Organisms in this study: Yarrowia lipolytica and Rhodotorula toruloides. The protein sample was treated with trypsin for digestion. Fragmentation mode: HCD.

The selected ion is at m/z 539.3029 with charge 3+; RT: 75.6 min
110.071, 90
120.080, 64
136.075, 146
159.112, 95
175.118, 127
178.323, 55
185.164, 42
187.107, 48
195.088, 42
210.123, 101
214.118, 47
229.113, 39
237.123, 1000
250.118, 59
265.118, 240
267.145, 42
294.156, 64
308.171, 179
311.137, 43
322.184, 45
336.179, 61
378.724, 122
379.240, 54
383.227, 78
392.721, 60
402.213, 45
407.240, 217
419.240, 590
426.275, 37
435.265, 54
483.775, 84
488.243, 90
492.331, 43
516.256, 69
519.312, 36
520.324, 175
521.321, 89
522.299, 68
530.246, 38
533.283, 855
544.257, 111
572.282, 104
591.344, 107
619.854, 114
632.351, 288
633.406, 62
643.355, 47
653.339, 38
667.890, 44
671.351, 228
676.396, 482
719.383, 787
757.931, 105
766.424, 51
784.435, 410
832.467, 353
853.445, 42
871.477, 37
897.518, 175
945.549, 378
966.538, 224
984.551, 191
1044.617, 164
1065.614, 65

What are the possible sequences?
TYIGHVLISVNPFR
Confidence: very high

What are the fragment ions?
y1 175.118, y2 322.184, y3 419.240, y3 2+ 210.123, y4 533.283, y4 2+ 267.145, y5 632.351, y6 719.383, y7 832.467, y8 945.549, y9 1044.617, y10 2+ 591.344, y11 2+ 619.854, y12 2+ 676.396, y13 2+ 757.931, b2 265.118, b5 572.282, b6 671.351, b6 2+ 336.179, b7 784.435, b7 2+ 392.721, b8 897.518, b9 984.551, y3-NH3 402.213, y4-NH3 516.256, b6-H2O 653.339, b7-H2O 766.424, b9-H2O 966.538, b9-H2O 2+ 483.775, b10-H2O 1065.614, a2 237.123, a6 643.355, internal-SV-CO 159.112, internal-SV 187.107, internal-GH 195.088, internal-VN 214.118, internal-GHV 294.156, internal-IGH 308.171, internal-IGHV 407.240, Imm-H 110.071, Imm-F 120.080, Imm-Y 136.075

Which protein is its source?
Myosin-1 (MYO1, Q6C7C0, Yarrowia lipolytica), residues 68 to 81 (not unique: other genes encoding it, 4).

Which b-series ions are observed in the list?
b2, b5, b6, b7, b8 and b9.